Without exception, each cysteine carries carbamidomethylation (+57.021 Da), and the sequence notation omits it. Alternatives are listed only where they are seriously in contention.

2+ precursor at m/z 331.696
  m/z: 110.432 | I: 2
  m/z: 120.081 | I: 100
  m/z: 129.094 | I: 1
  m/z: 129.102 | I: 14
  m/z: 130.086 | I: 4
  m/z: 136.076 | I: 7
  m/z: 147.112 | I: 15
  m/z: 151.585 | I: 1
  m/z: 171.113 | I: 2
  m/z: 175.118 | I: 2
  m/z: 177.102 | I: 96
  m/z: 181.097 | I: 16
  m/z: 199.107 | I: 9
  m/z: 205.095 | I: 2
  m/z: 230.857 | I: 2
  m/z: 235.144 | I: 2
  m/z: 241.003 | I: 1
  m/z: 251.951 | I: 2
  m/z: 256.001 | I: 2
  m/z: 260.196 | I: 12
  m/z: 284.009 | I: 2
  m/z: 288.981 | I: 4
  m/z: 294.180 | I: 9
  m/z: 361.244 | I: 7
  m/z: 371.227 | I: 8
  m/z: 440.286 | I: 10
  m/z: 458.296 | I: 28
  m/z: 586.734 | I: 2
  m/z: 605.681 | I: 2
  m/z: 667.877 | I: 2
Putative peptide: GFPTIK
Match probability: 0.65
Alternatives: GFPTLK (0.25)
Observed mass: 661.377 Da
Matched peaks under the best match: 120.08: imm. F, 129.10: y_1-H2O, 130.09: y_1-NH3, 147.11: y_1, 171.11: int(PT-CO), 177.10: a_2, 181.10: int(PT-H2O), 199.11: int(PT), 205.10: b_2, 260.20: y_2, 294.18: y_5-H2O++, 361.24: y_3, 440.29: y_4-H2O, 458.30: y_4

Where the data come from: This one is from Homo sapiens. Fragmentation method: HCD.